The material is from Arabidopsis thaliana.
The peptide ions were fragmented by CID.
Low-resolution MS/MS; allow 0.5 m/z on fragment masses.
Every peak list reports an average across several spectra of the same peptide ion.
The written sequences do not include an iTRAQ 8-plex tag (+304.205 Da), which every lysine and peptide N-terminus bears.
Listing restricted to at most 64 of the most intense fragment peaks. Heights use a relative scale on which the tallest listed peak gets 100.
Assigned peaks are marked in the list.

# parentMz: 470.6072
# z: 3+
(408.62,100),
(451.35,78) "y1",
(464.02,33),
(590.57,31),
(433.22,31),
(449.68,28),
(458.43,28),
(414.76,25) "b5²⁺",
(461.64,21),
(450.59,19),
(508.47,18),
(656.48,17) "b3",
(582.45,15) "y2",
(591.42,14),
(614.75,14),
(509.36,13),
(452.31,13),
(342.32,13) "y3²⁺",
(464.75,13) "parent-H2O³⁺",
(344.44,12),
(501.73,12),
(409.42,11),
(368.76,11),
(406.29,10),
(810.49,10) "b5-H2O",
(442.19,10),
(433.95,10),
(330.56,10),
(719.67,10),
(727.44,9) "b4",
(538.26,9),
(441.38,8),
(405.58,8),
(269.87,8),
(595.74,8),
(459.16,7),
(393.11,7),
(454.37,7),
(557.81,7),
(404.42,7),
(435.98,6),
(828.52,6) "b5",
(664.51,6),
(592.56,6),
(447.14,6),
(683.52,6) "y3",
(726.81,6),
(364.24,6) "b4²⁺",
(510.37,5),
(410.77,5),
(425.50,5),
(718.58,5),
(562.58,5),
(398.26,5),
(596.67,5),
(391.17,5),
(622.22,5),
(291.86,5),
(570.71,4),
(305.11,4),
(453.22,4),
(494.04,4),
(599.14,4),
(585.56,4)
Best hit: FGFATMK
Confidence in the match: confident
Alternatives: -
Modifications: only the fixed ones; Share of listed intensity explained: 24%; Cleavages seen: 4 of 6; Protein's organism: Arabidopsis thaliana; Order not shown by the fragments: F1-F3